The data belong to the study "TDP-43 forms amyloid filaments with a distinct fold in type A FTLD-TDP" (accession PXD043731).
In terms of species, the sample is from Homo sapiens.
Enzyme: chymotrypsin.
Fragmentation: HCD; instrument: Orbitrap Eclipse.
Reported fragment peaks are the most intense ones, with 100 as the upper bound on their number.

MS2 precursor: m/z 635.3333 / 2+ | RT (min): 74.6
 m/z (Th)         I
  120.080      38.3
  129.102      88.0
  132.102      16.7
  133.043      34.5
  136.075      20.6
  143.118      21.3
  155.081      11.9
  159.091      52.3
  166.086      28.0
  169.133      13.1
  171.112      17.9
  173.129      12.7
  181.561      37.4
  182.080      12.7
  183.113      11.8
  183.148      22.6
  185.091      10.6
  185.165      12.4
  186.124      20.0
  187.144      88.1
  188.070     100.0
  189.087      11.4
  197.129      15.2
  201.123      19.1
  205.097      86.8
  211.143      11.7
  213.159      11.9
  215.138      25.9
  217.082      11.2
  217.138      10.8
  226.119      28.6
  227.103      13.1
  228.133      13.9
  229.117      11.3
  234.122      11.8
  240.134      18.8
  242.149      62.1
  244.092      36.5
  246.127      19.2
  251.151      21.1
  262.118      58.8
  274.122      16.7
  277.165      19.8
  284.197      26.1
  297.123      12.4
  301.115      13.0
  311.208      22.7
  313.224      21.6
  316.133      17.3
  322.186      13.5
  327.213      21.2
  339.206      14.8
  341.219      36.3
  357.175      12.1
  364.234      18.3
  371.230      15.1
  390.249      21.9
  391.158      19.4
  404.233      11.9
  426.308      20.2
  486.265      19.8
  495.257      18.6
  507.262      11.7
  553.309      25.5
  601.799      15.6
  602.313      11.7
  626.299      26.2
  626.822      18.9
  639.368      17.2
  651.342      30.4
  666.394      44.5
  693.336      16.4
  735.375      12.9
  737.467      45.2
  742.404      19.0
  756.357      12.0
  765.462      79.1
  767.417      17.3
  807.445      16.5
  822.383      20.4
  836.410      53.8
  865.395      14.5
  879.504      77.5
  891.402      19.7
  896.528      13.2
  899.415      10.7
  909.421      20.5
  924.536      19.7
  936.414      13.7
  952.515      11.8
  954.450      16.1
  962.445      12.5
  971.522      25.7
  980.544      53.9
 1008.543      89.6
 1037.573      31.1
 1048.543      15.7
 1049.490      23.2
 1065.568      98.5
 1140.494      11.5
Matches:
* GIRPELVNEGW (prob. 0.99)
Molecular formula: C57H88N16O17; Monoisotopic mass: 1268.6513 Da; Mass error: +0.6 ppm; Intensity explained: 31%; Backbone bonds with an ion: 8 of 10; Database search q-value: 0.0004; Residues whose order the peaks leave open: G1-I2, P4-E5
Matched peaks: 143.118 a2 | 159.091 immonium W | 171.112 b2 | 205.097 y1 | 262.118 y2 | 301.115 int(NEG) | 327.213 b3 | 391.158 y3 | 553.309 b5 | 626.822 parent-NH3²⁺ | 666.394 b6 | 737.467 a7 | 765.462 b7 | 879.504 b8 | 1008.543 b9 | 1037.573 a10 | 1048.543 b10-NH3 | 1065.568 b10